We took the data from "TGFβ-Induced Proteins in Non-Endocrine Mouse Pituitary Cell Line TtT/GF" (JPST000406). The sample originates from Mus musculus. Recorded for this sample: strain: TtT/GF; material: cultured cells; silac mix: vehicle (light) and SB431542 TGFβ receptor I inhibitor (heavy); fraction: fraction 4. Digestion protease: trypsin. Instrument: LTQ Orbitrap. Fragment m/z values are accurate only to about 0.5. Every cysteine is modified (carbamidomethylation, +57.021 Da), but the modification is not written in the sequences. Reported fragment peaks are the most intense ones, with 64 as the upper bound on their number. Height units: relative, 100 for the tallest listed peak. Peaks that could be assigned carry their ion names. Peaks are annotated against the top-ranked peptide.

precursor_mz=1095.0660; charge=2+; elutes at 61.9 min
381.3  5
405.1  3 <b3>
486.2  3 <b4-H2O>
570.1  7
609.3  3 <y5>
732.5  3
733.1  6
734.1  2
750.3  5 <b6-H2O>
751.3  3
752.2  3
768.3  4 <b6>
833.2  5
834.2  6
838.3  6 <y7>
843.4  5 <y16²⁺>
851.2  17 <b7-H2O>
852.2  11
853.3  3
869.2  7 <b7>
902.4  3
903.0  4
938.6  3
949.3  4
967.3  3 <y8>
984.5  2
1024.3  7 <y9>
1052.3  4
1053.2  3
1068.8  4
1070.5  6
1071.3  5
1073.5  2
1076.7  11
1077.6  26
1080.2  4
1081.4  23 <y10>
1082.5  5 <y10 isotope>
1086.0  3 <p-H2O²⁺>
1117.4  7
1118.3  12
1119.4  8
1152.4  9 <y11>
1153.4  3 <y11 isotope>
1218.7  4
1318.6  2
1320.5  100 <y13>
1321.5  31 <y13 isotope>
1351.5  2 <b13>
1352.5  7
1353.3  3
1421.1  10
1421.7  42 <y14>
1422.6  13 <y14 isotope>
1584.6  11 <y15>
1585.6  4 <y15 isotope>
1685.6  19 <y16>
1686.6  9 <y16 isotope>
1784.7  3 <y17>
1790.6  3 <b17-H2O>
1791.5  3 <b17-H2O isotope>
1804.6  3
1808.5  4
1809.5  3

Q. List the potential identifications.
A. QYLVTYTPAAGGETQEVTVR(+6)
Conf.: confident
Alternative assignments: none found

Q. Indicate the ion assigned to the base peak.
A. Ion: y13. m/z: 1320.5. Corresponds to the last 13 residues (PAAGGETQEVTVR), charge 1+.